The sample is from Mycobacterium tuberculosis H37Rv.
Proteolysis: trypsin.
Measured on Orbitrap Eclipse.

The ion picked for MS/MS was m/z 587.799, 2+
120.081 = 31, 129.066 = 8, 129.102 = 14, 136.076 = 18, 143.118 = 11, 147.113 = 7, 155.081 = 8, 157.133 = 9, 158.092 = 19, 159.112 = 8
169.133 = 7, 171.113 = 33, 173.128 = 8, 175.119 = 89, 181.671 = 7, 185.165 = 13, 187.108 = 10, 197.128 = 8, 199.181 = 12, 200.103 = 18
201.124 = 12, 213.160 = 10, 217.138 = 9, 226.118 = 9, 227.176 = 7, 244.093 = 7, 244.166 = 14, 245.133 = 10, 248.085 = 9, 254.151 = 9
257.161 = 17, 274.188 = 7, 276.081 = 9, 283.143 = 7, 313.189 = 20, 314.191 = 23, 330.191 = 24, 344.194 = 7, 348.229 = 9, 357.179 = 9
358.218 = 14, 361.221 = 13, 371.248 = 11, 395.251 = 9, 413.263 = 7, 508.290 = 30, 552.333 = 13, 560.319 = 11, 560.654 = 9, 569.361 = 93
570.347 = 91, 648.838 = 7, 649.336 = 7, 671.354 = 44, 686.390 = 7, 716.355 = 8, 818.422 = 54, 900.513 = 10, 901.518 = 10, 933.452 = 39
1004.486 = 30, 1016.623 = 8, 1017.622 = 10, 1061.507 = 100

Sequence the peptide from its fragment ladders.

The neutral mass calculated from the precursor m/z 587.799 and charge 2+ is 1173.583 Da.

Here is the y series, read from the C-terminus and starting from water plus a proton (19.018):
y1 175.119: +156.101 = R
y2 274.188: +99.069 = V
y3 361.221: +87.033 = S
y4 508.290: +147.069 = F
y5 671.354: +163.064 = Y
y6 818.422: +147.068 = F
y7 933.452: +115.030 = D
y8 1004.486: +71.034 = A
y9 1061.507: +57.021 = G
From: last y ion; to: whole peptide (MH+); difference: 113.08 = L/I

b series, read from the N-terminus, beginning at a proton (1.007):
b2 171.113: +170.106 = tentatively A + V, or G + L/I, order unknown
b? 357.179: +186.066 = tentatively W, or A + D, or E + G, order unknown

Match = IGADFYFSVR, mass (calc.) = 1173.582 Da. Caveat: nothing in these steps tells L from I.

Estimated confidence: 99%
Fragment assignments: y1 = 175.119, y2 = 274.188, y3 = 361.221, y4 = 508.290, y5 = 671.354, y6 = 818.422, y7 = 933.452, y8 = 1004.486, y9 = 1061.507, b2 = 171.113, b4 = 357.179, y1-NH3 = 158.092, y2-NH3 = 257.161, y3-NH3 = 344.194, a2 = 143.118, GA internal = 129.066, SV-CO internal = 159.112, SV internal = 187.108, GAD internal = 244.093, immonium F = 120.081, immonium Y = 136.076